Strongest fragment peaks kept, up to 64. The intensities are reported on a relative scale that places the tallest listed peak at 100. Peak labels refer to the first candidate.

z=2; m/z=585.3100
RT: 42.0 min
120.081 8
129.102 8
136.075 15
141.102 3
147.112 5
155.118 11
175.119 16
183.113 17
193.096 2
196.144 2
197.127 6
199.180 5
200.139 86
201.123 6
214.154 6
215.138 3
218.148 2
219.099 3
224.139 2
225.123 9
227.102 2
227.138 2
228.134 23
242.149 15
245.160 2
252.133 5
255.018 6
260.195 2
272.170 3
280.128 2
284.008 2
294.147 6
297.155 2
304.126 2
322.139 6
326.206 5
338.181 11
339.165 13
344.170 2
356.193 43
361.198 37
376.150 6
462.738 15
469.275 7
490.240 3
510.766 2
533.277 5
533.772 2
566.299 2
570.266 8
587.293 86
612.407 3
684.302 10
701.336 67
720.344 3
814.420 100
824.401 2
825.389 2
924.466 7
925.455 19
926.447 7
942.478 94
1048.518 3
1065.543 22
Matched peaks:
175.119	y_1 +R
361.198	y_2 +W
490.240	y_3 +E
587.293	y_4 +P
294.147	y_4++
701.336	y_5 +N
814.420	y_6 +L
942.478	y_7 +Q
228.134	b_2 +NL
356.193	b_3 +Q
469.275	b_4 +L
344.170	y_2-NH3
570.266	y_4-NH3
924.466	y_7-H2O
925.455	y_7-NH3
462.738	y_7-H2O++
338.181	b_3-H2O
339.165	b_3-NH3
200.139	a_2
214.154	int. LQ-CO
227.102	int. PE
242.149	int. LQ
First choice: NLQLNPEWR
Estimated confidence: probable, 90%
Theoretical neutral mass: 1168.5989 Da; Mass error: +5.6 ppm; Explained intensity: 76%; Bonds covered: 7 of 8; From protein: PIH1 domain-containing protein 1 (PIH1D1, Q9NWS0); Location: 155-163; Organism: Homo sapiens; Neutral mass: 1168.605 Da; Residues the ladder does not order: N1-L2

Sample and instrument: The sample under study is from Homo sapiens. Fragmentation method: HCD.